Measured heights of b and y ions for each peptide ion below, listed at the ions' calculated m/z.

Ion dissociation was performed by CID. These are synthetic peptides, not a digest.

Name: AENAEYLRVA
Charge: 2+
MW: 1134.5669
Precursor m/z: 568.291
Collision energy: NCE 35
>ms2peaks
{189.12, 60} = y(2)+
{201.09, 70} = b(2)+
{311.19, 20} = y(5)++
{315.13, 90} = b(3)+
{345.22, 340} = y(3)+
{386.17, 130} = b(4)+
{458.31, 280} = y(4)+
{468.25, 130} = y(8)++
{474.23, 490} = b(8)++
{515.21, 440} = b(5)+
{523.77, 999} = b(9)++
{532.77, 120} = y(9)++
{621.37, 280} = y(5)+
{678.27, 130} = b(6)+
{750.41, 290} = y(6)+
{791.36, 180} = b(7)+
{821.45, 110} = y(7)+
{935.49, 150} = y(8)+
{947.46, 320} = b(8)+

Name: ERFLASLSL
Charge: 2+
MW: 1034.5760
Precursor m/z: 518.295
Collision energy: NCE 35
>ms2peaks
{219.13, 550} = y(2)+
{286.15, 41} = b(2)+
{332.22, 143} = y(3)+
{409.23, 143} = b(7)++
{419.25, 204} = y(4)+
{433.22, 41} = b(3)+
{452.75, 999} = b(8)++
{453.77, 82} = y(8)++
{490.29, 326} = y(5)+
{546.30, 204} = b(4)+
{617.34, 326} = b(5)+
{704.37, 184} = b(6)+
{750.44, 61} = y(7)+
{817.46, 979} = b(7)+
{904.49, 367} = b(8)+

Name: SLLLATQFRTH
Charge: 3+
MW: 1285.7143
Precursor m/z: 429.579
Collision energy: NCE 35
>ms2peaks
{201.12, 150} = b(2)+
{314.21, 100} = b(3)+
{344.68, 10} = y(5)++
{395.20, 60} = y(6)++
{487.26, 250} = y(8)++
{543.81, 999} = y(9)++
{560.29, 20} = y(4)+

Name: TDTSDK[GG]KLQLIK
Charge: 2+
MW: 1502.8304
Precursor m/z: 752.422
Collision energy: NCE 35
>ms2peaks
{260.20, 50} = y(2)+
{318.13, 20} = b(3)+
{371.76, 30} = y(6)++
{373.28, 80} = y(3)+
{381.67, 50} = b(6)++
{405.16, 10} = b(4)+
{445.71, 10} = b(7)++
{492.83, 110} = y(7)++
{501.34, 90} = y(4)+
{502.26, 100} = b(8)++
{520.19, 100} = b(5)+
{550.35, 80} = y(8)++
{566.29, 40} = b(9)++
{593.86, 150} = y(9)++
{614.42, 250} = y(5)+
{622.83, 150} = b(10)++
{644.39, 999} = y(10)++
{679.37, 220} = b(11)++
{701.90, 60} = y(11)++
{742.52, 490} = y(6)+
{890.42, 70} = b(7)+
{984.66, 210} = y(7)+
{1003.51, 130} = b(8)+
{1099.68, 100} = y(8)+
{1131.56, 100} = b(9)+
{1186.72, 40} = y(9)+
{1244.65, 140} = b(10)+
{1287.76, 20} = y(10)+
{1357.73, 140} = b(11)+

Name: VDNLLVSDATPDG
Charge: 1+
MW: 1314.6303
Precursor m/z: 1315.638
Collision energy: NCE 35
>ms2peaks
{555.31, 50} = b(5)+
{654.38, 80} = b(6)+
{662.26, 60} = y(7)+
{741.41, 30} = b(7)+
{761.33, 50} = y(8)+
{856.44, 100} = b(8)+
{874.42, 20} = y(9)+
{927.48, 170} = b(9)+
{1028.53, 999} = b(10)+
{1101.54, 20} = y(11)+
{1240.61, 50} = b(12)+

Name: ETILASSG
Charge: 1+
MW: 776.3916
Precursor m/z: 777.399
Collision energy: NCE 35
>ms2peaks
{250.10, 21} = y(3)+
{321.14, 42} = y(4)+
{344.18, 146} = b(3)+
{434.22, 333} = y(5)+
{457.27, 354} = b(4)+
{528.30, 999} = b(5)+
{547.31, 208} = y(6)+
{615.33, 833} = b(6)+
{648.36, 104} = y(7)+
{702.37, 812} = b(7)+

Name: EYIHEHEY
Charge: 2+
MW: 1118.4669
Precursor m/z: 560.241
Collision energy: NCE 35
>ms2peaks
{182.08, 140} = y(1)+
{293.11, 440} = b(2)+
{311.12, 70} = y(2)+
{336.65, 10} = b(5)++
{357.65, 130} = y(5)++
{405.18, 90} = b(6)++
{406.20, 30} = b(3)+
{414.19, 140} = y(6)++
{448.18, 110} = y(3)+
{469.70, 999} = b(7)++
{495.72, 130} = y(7)++
{543.26, 210} = b(4)+
{577.23, 140} = y(4)+
{672.30, 40} = b(5)+
{714.28, 320} = y(5)+
{809.36, 260} = b(6)+
{827.37, 140} = y(6)+
{938.40, 190} = b(7)+

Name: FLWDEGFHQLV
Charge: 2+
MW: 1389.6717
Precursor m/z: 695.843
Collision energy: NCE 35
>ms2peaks
{231.17, 20} = y(2)+
{261.16, 130} = b(2)+
{359.23, 20} = y(3)+
{415.21, 20} = y(7)++
{447.24, 80} = b(3)+
{496.29, 200} = y(4)+
{562.27, 110} = b(4)+
{565.77, 480} = y(9)++
{580.76, 220} = b(9)++
{637.30, 999} = b(10)++
{643.36, 50} = y(5)+
{829.42, 120} = y(7)+
{895.40, 80} = b(7)+
{944.45, 230} = y(8)+
{1032.46, 80} = b(8)+
{1130.53, 380} = y(9)+
{1160.52, 100} = b(9)+
{1273.60, 30} = b(10)+

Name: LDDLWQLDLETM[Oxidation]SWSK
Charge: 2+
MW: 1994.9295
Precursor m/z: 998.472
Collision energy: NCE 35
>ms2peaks
{344.15, 130} = b(3)+
{420.22, 60} = y(3)+
{457.23, 90} = b(4)+
{499.24, 10} = y(8)++
{507.26, 170} = y(4)+
{613.29, 20} = y(10)++
{643.31, 180} = b(5)+
{654.29, 100} = y(5)+
{677.32, 20} = y(11)++
{755.34, 440} = y(6)+
{770.36, 150} = y(12)++
{771.37, 200} = b(6)+
{826.90, 70} = y(13)++
{884.38, 719} = y(7)+
{941.93, 60} = y(15)++
{1112.49, 999} = y(9)+
{1225.58, 629} = y(10)+
{1241.60, 130} = b(10)+
{1342.65, 50} = b(11)+
{1353.64, 500} = y(11)+
{1489.69, 80} = b(12)+
{1539.71, 210} = y(12)+
{1576.72, 20} = b(13)+
{1652.80, 20} = y(13)+
{1762.80, 30} = b(14)+
{1849.83, 20} = b(15)+